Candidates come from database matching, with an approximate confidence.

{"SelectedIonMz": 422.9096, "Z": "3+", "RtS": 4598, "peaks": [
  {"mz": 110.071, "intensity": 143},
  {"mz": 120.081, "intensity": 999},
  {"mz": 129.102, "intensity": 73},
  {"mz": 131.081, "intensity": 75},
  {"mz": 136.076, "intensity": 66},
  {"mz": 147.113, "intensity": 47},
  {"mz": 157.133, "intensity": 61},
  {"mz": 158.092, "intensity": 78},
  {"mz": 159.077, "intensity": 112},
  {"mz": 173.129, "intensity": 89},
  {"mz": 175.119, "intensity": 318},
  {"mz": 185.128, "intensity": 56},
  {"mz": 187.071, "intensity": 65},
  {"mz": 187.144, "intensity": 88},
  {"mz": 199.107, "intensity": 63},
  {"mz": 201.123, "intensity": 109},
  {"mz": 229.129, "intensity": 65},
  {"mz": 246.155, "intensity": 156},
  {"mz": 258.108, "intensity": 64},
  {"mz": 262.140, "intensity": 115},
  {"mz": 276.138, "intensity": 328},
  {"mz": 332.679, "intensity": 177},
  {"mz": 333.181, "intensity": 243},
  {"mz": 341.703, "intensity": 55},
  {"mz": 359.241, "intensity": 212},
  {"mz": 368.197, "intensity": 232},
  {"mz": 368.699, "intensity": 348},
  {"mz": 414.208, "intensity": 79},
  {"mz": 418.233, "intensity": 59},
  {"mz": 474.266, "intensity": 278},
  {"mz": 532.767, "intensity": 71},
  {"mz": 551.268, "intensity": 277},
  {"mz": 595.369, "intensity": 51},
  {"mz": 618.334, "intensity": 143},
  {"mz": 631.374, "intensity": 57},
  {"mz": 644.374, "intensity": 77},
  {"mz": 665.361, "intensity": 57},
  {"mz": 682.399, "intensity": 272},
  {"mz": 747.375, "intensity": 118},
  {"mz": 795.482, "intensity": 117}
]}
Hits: {"TGEALISAHLVR": "90%"}
Formula: C55H95N17O17
Calculated monoisotopic mass: 1265.7092 Da
Mass error: -1.7 ppm
Cleavages seen: 5 of 11
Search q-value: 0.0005
Residues whose order the peaks leave open: T1-G2, E3-L5, A8-V11
Ion assignments: 110.07 is imm(H), 131.08 is a2, 158.09 is y1-NH3, 159.08 is b2, 175.12 is y1, 258.11 is int(GEA), 341.70 is y6^2, 595.37 is y5, 682.40 is y6, 795.48 is y7

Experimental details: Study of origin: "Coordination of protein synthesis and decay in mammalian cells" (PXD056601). The sample analysed here came from Mus musculus. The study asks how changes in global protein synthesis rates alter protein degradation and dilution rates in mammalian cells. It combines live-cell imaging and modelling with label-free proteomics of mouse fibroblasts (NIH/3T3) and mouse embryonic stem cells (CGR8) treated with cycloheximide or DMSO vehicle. The digestion used trypsin. Spectra were recorded on Orbitrap Exploris 480 using HCD fragmentation.